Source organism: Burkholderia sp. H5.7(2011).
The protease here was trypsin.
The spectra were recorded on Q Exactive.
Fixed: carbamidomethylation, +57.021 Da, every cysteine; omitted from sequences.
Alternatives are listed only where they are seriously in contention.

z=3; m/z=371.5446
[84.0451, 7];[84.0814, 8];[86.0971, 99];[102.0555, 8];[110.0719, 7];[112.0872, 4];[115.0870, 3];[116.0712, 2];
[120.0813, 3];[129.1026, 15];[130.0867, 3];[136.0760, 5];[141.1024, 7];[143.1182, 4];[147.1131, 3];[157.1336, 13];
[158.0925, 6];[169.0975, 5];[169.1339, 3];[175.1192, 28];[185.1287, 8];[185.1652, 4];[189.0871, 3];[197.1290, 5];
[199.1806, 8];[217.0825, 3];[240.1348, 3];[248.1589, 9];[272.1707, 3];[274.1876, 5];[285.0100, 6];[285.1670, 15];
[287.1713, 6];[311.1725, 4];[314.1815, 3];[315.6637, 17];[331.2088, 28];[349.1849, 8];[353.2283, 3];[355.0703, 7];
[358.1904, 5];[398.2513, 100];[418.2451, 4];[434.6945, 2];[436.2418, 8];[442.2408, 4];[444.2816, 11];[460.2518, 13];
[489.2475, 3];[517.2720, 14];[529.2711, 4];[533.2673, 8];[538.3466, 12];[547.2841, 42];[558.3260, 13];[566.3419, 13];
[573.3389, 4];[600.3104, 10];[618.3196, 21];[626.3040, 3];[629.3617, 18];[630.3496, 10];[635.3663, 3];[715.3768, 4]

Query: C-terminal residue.
R, arginine.

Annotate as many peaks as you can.
  175.1192 y1
  274.1876 y2
  331.2088 y3
  460.2518 y4
  547.2841 y5
  618.3196 y6
  715.3768 y7
  358.1904 y7(2+)
  285.1670 b3
  398.2513 b4
  248.1589 b5(2+)
  566.3419 b6
  158.0925 y1-NH3
  314.1815 y3-NH3
  442.2408 y4-H2O
  529.2711 y5-H2O
  600.3104 y6-H2O
  349.1849 y7-H2O(2+)
  635.3663 b7-H2O
  538.3466 a6
  141.1024 int(PA-CO)
  169.0975 int(PA)
  189.0871 int(SE-CO)
  217.0825 int(SE)
  84.0451 immonium E-H2O
  86.0971 immonium L/I
  102.0555 immonium E
  112.0872 immonium R-NH3

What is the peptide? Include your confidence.
RAGLPASEGVR (99%)

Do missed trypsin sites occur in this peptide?
1, on the C-terminal side of R1.